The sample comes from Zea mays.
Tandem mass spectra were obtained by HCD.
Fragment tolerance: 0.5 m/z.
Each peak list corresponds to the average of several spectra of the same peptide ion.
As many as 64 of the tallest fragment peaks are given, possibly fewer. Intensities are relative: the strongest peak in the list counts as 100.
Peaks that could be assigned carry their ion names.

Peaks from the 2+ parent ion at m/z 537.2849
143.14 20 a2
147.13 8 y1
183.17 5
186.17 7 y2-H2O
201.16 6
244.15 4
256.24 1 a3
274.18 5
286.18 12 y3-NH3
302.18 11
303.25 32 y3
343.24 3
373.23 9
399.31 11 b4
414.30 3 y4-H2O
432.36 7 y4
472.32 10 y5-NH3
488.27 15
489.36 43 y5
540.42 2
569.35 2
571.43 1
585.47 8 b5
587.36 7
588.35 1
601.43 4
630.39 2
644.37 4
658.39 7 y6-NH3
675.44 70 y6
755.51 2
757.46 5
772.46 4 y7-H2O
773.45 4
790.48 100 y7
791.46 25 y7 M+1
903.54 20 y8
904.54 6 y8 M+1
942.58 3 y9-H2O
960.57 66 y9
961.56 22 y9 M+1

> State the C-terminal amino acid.
Lysine, symbol K.

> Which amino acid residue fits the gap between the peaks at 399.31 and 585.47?
They sit 186.16 apart, and that matches tryptophan (W) (residue mass 186.08).

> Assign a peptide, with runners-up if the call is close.
LGIDWGEVGK
Chance of being right: 99%